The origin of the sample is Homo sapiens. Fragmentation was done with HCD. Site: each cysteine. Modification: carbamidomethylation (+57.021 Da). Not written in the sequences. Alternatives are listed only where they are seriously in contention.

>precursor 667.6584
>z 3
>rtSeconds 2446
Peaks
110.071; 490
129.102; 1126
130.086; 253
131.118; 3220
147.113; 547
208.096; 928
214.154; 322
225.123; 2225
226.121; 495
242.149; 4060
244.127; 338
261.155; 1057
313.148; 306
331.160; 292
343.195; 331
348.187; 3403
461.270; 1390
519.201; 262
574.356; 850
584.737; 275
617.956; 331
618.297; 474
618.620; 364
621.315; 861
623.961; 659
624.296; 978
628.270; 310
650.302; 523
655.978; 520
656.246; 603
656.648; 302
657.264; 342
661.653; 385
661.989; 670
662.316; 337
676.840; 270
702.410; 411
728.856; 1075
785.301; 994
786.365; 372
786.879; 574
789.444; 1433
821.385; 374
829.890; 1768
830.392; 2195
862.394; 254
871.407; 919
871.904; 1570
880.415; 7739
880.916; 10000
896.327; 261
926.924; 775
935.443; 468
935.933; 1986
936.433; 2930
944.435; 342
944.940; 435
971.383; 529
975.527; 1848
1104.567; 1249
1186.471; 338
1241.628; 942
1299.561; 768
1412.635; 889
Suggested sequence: LQTSDSQHEWSQLLSNK
Conf.: 0.99
Molecular formula: C85H133N25O31; Explained intensity: 78%; Organism: Homo sapiens; Precursor neutral mass: 1999.953 Da; Order not fixed by the main ion series: S4-D5, S6-Q7
Peak identities: 110.071 imm H | 129.102 y1-H2O | 130.086 y1-NH3 | 147.113 y1 | 214.154 a2 | 225.123 b2-NH3 | 242.149 b2 | 244.127 y2-NH3 | 261.155 y2 | 331.160 y3-NH3 | 343.195 b3 | 348.187 y3 | 461.270 y4 | 574.356 y5 | 621.315 y10++ | 661.653 parent-H2O+++ | 661.989 parent-NH3+++ | 676.840 y11-NH3++ | 702.410 y6 | 728.856 y12++ | 789.444 y7 | 821.385 y14-NH3++ | 829.890 y14++ | 830.392 y14++ isotope | 862.394 b15-NH3++ | 871.407 y15-H2O++ | 871.904 y15-NH3++ | 880.415 y15++ | 880.916 y15++ isotope | 935.443 y16-H2O++ | 935.933 y16-NH3++ | 936.433 y16-NH3++ isotope | 944.435 y16++ | 944.940 y16++ isotope | 975.527 y8 | 1104.567 y9 | 1241.628 y10 | 1299.561 b11